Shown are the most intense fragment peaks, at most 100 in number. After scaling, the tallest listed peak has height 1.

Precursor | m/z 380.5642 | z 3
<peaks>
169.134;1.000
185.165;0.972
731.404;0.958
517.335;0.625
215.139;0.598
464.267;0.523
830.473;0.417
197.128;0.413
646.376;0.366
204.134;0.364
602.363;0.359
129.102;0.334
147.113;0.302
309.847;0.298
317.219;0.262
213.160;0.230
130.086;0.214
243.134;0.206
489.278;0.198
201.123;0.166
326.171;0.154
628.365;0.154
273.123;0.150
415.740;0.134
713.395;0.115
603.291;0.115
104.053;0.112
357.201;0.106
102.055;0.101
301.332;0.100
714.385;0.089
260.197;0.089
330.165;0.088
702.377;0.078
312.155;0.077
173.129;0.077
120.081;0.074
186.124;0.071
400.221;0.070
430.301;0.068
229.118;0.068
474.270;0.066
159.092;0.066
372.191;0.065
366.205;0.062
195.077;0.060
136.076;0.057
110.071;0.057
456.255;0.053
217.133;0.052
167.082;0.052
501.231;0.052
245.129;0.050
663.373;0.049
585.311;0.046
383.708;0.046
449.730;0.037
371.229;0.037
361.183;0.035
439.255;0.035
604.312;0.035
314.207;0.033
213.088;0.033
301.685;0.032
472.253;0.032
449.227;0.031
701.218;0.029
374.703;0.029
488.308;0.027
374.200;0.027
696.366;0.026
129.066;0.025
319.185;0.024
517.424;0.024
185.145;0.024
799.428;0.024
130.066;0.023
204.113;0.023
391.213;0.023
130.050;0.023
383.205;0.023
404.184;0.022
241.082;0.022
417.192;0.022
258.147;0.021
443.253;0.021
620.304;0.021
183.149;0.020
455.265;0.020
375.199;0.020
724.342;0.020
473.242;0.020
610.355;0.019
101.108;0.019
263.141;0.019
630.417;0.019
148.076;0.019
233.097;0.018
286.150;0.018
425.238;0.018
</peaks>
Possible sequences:
* VLPVELGREK (99%)
Molecular formula: C51H90N14O15
Calculated mass: 1138.6710 Da
Protein: Acyl-CoA (8-3)-desaturase (Fads1, Q920L1)
Location: 247-256
Organism: Mus musculus
Measured neutral mass: 1138.671 Da
Residues the ladder does not order: V1-L2, G7-E9
Marked peaks:
y1 +K: 147.11
y4 +GRE: 489.28
y5 +L: 602.36
y5 2+: 301.69
y6 +E: 731.40
y6 2+: 366.21
y7 +V: 830.47
y7 2+: 415.74
y8 2+ +P: 464.27
y8 3+: 309.85
b2 +VL: 213.16
y1-H2O: 129.10
y1-NH3: 130.09
y2-H2O: 258.15
y4-NH3: 472.25
y6-H2O: 713.40
y6-NH3: 714.39
y6-H2O 2+: 357.20
y8-H2O 2+: 455.27
a2: 185.17
int PVE: 326.17
int LPVE: 439.26
int ELGR: 456.26
K immonium: 101.11
E immonium: 102.06

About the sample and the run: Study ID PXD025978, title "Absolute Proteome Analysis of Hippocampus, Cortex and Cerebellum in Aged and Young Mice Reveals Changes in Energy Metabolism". Material from Mus musculus was analysed. Experimental condition: strain: C57BL/10J; extract: SDS lysate, MED FASP LysC and trypsin digest. Cleaved with trypsin. Fragmentation was carried out by HCD, with Q Exactive HF as the instrument.